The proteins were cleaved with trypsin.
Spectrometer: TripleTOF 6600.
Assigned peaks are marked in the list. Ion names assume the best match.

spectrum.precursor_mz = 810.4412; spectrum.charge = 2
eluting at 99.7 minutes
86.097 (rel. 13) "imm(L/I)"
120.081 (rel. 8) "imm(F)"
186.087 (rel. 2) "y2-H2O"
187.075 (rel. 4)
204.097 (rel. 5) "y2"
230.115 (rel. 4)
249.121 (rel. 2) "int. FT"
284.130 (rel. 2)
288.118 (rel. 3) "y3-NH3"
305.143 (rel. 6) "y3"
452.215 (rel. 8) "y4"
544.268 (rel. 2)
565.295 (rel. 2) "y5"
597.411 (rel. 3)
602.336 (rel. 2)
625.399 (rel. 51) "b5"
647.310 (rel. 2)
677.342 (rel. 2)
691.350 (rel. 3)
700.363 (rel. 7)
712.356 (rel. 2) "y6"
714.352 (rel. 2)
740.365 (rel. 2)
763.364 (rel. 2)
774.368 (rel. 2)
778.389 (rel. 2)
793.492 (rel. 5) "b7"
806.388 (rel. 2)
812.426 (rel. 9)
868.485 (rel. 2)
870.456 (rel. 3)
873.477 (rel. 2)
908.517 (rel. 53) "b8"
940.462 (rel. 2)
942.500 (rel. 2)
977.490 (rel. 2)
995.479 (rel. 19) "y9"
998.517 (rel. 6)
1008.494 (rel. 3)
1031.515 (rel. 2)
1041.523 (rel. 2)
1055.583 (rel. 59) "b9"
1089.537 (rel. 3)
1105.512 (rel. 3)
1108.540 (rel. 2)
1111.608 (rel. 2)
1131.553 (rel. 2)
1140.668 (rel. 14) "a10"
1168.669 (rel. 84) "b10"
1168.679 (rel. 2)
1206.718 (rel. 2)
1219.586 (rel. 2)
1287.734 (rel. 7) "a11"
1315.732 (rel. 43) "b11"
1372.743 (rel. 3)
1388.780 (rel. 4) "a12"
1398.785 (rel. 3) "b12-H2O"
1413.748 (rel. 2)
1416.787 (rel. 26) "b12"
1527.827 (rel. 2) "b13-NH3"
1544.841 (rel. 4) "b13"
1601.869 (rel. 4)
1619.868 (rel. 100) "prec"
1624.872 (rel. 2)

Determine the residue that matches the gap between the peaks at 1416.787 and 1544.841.
Delta = 128.054; match: glutamine (Q) (residue mass 128.059).

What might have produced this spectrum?
LRELLPADFIFTQG
Est. probability: 0.99